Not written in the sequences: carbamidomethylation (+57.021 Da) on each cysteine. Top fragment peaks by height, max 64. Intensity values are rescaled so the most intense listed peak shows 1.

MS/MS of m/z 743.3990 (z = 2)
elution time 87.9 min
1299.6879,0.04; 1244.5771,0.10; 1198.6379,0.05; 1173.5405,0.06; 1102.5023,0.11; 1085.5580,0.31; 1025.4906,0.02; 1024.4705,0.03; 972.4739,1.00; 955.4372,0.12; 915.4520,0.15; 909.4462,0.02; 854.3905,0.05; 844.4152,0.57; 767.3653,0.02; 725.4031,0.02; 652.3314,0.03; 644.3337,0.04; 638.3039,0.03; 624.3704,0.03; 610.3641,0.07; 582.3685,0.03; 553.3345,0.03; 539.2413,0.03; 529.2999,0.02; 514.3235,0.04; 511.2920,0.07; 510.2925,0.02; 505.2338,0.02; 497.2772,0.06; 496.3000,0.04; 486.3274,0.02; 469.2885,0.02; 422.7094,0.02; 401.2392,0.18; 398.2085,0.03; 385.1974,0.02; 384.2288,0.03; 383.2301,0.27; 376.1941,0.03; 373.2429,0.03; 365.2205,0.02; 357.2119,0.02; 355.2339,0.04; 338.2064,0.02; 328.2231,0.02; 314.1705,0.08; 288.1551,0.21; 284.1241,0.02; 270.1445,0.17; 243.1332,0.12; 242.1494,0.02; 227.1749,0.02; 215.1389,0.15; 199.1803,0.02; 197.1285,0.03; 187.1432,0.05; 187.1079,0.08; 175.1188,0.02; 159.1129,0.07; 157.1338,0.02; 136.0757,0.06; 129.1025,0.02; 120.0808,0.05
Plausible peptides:
1. SVTLIGAPLEEGSGR (confidence 99%)
PTMs: none
Molecular formula: C63H108N18O23
Theoretical neutral mass: 1484.7835 Da
Bonds covered: 9 of 14
Precursor neutral mass: 1484.783 Da
Annotation: {"159.1129": "a_2", "175.1188": "y_1", "187.1079": "b_2", "187.1432": "internal-TL-CO", "197.1285": "internal-TL-H2O", "199.1803": "internal-LI-CO", "215.1389": "internal-TL", "227.1749": "internal-LI", "242.1494": "internal-IGA", "270.1445": "b_3-H2O", "288.1551": "b_3", "328.2231": "internal-TLI", "355.2339": "internal-LIGA", "373.2429": "a_4", "376.1941": "y_4", "383.2301": "b_4-H2O", "401.2392": "b_4", "422.7094": "y_8(2+)", "486.3274": "a_5", "505.2338": "y_5", "514.3235": "b_5", "553.3345": "b_6-H2O", "624.3704": "b_7-H2O", "844.4152": "y_8", "915.4520": "y_9", "972.4739": "y_10", "1085.5580": "y_11", "1198.6379": "y_12", "1299.6879": "y_13"}
Apparently also in the isolation window: LEAAFTSDLGGYDK, charge 2, m/z 743.86; its peaks: b_2 243.1332, b_3 314.1705, y_5 539.2413, y_6 652.3314, y_8 854.3905, y_9 955.4372, y_10 1102.5023, y_11 1173.5405, y_12 1244.5771

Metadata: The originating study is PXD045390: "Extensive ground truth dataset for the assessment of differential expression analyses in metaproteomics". The digestion used trypsin. Setup: Orbitrap Exploris 480, HCD.